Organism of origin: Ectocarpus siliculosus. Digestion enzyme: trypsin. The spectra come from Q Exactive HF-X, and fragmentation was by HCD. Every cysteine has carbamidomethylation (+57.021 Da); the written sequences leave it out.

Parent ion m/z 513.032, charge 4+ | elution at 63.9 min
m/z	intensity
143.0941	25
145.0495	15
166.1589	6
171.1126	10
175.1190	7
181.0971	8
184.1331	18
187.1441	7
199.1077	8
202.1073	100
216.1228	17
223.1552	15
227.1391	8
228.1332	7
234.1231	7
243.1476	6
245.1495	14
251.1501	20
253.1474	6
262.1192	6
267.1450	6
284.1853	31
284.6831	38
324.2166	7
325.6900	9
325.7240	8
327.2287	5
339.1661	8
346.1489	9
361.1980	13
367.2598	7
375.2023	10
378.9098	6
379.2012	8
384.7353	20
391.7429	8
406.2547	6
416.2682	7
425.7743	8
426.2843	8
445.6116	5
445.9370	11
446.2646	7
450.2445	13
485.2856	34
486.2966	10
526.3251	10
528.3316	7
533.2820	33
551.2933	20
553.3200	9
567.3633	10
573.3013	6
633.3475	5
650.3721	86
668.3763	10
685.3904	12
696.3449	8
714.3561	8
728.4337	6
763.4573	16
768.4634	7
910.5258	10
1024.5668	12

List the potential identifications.
HIQATYPTLNFLPHQLR
Conf.: 99%

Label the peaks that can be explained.
175.1190 → y1
223.1552 → a2
251.1501 → b2
267.1450 → b5-H2O^2+
325.6900 → y5^2+
361.1980 → b3-H2O
375.2023 → int LNF
450.2445 → b4
533.2820 → b5-H2O
551.2933 → b5
553.3200 → y4
573.3013 → int PTLNF
633.3475 → y5-NH3
650.3721 → y5
668.3763 → y11^2+
696.3449 → b6-H2O
714.3561 → b6
763.4573 → y6
910.5258 → y7
1024.5668 → y8

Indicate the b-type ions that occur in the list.
b2, b4, b5 and b6.